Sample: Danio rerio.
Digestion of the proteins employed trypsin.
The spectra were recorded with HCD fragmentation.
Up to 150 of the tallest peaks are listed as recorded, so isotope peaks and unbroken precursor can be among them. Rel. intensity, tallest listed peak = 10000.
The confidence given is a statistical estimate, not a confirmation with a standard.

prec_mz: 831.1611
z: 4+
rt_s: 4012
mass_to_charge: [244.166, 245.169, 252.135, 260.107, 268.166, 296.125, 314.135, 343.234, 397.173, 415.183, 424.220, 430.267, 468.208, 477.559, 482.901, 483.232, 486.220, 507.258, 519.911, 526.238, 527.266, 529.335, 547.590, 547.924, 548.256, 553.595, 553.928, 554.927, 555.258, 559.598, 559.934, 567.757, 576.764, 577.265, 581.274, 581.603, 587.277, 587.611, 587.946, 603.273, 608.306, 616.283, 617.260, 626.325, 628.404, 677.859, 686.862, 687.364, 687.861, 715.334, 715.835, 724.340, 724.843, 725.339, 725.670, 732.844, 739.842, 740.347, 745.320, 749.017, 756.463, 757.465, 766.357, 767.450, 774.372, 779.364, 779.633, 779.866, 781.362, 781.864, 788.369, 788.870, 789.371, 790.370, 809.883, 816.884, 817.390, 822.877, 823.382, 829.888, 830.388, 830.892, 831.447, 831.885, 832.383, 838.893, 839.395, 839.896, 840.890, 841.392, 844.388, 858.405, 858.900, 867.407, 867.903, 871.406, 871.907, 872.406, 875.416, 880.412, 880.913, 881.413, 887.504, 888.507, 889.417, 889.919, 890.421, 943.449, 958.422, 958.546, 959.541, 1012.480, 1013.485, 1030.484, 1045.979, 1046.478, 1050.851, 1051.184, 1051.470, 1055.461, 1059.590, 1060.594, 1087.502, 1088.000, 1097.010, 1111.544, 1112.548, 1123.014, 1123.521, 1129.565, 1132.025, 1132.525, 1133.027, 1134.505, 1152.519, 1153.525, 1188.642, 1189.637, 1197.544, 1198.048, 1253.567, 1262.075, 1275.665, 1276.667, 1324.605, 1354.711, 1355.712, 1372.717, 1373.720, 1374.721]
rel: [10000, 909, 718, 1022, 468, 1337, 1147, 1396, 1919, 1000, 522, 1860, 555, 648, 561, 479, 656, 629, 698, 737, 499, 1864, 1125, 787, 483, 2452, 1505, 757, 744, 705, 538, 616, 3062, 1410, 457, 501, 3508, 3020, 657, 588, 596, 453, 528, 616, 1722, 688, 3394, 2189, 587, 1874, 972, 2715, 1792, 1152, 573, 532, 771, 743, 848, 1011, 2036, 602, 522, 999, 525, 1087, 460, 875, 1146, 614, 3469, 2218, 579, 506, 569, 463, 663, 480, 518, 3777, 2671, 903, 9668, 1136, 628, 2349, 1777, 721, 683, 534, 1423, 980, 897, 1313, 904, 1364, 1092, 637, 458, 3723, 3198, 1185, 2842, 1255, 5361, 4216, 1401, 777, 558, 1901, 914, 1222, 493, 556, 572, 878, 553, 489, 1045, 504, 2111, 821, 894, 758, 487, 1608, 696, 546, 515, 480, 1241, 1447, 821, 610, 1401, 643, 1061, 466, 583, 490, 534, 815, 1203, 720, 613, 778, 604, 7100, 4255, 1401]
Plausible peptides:
- ATPPPTEEREDTPPTQTTPSETAMQVVSVPK (good)
Modifications: none
Molecular formula: C141H229N37O53S
Calculated monoisotopic mass: 3320.6082 Da
Mass error: +2.1 ppm
Explained intensity: 34%
From protein: Eukaryotic translation initiation factor 4 gamma 1-like isoform X1 (eif4g1b, A0AC58HE06)
Location: 550-580
Precursor neutral mass: 3320.615 Da
Identified fragments:
- y2, 244.17
- y2 isotope, 245.17
- b3-18, 252.14
- internal DTP-18, 296.13
- internal DTP, 314.14
- y3, 343.23
- internal TPSE, 415.18
- internal PPTQ, 424.22
- y4, 430.27
- internal PSETA, 486.22
- y5, 529.34
- b11-18^2+, 603.27
- internal PSETAM, 617.26
- y6, 628.40
- y13-18^2+, 677.86
- y13^2+, 686.86
- y13^2+ isotope, 687.36
- y13^2+ 2nd isotope, 687.86
- y7, 756.46
- y7 isotope, 757.47
- y8, 887.50
- y8 isotope, 888.51
- y9, 958.55
- y9 isotope, 959.54
- y10, 1059.59
- y10 isotope, 1060.59
- b21-18^2+, 1123.01
- b21-18^2+ isotope, 1123.52
- b21^2+, 1132.03
- b21^2+ isotope, 1132.53
- b21^2+ 2nd isotope, 1133.03
- y11, 1188.64
- y11 isotope, 1189.64
- y12, 1275.67
- y12 isotope, 1276.67
- b12, 1324.61
- y13-18, 1354.71
- y13-18 isotope, 1355.71
- y13, 1372.72
- y13 isotope, 1373.72
- y13 2nd isotope, 1374.72